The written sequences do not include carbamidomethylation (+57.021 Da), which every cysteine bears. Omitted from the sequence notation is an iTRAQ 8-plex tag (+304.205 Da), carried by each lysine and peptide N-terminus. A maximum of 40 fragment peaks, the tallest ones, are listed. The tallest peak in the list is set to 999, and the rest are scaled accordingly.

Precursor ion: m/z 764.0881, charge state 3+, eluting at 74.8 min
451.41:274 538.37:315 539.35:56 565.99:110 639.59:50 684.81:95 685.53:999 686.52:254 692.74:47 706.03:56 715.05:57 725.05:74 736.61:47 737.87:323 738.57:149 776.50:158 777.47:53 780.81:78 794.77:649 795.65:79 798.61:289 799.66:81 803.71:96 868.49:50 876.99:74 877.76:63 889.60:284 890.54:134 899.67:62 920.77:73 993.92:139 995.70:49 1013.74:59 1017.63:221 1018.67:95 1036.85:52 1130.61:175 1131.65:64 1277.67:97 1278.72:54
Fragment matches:
  451.41 y1
  538.37 y2
  539.35 y2 13C
  565.99 b7(2+)
  639.59 b8(2+)
  685.53 y3
  686.52 y3 13C
  737.87 b10-H2O(2+)
  776.50 b4
  777.47 b4 13C
  794.77 b11-H2O(2+)
  798.61 y4
  799.66 y4 13C
  803.71 b11(2+)
  876.99 b12(2+)
  889.60 b5
  890.54 b5 13C
  899.67 y5
  995.70 y6-H2O
  1013.74 y6
  1017.63 b6
  1018.67 b6 13C
  1130.61 b7
  1131.65 b7 13C
  1277.67 b8
  1278.72 b8 13C
Peptide call: EDQVIQLM[Oxidation]NTIFSK
Est. probability: 0.99
Chemical formula: C87[13C]14H168N24[15N]2O31S | Backbone bonds with an ion: 10 of 13 | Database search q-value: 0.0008

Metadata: Species of origin: Rattus rattus. Digestion was done with trypsin. The peptide ions were fragmented by CID; the mass spectrometer was LTQ Orbitrap Velos. Fragment tolerance: 0.5 m/z.